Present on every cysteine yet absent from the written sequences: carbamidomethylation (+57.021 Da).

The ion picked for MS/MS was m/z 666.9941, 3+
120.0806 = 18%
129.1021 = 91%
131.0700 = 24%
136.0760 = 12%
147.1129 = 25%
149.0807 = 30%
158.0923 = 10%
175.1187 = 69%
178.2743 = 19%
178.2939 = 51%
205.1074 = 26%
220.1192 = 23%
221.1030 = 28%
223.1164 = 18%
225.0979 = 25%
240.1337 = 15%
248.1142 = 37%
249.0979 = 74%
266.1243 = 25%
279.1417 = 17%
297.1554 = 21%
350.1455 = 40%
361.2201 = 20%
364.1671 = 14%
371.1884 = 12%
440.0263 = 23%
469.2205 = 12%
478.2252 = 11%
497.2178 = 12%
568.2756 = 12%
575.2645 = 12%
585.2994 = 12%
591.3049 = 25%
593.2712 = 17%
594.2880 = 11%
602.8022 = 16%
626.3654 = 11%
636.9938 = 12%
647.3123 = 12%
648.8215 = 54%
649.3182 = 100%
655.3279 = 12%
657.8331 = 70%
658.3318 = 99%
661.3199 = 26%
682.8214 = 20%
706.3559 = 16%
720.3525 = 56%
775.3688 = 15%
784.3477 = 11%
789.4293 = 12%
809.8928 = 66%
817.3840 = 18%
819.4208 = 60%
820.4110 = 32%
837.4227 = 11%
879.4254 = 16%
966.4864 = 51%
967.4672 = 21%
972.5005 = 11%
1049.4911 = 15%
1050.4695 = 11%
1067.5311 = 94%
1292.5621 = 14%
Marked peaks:
mz,ion
120.0806,imm F
158.0923,y1-NH3+
175.1187,y1+
225.0979,b2+
575.2645,b5-NH3+
661.3199,prec-NH3+++
682.8214,b11++
775.3688,b13++
809.8928,y13++
820.4110,b7+
879.4254,y14-NH3++
Proposed peptide: SHRPNVELCRDNAQFR
Posterior probability: 90%
Alternative assignments: n/a
Modified residues: only the fixed ones | Molecular formula: C82H131N31O26S | Calculated monoisotopic mass: 1997.9602 Da | Intensity explained: 17% | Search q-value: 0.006 | Organism: Mus musculus | Measured neutral mass: 1997.960 Da | Order taken from the database: S1-H2, P4-E7, L8-D11, N12-A13, Q14-F15
Another precursor seems to contribute: QHTFVETESVR, 2+, precursor 666.83. Ions: b2+ 266.1243, y3+ 361.2201, y6+ 720.3525, y7+ 819.4208, y8+ 966.4864, y9+ 1067.5311

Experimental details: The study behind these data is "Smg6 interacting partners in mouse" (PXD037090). Species of origin: Mus musculus. Experimental condition: material: chromatoid body from testis; genotype: Smg6 germ-cell conditional knockout (Ngn3-Cre); extract: DDX4 immunoprecipitation (chromatoid body isolation). Proteolysis: trypsin. Measured on LTQ Orbitrap Elite (HCD).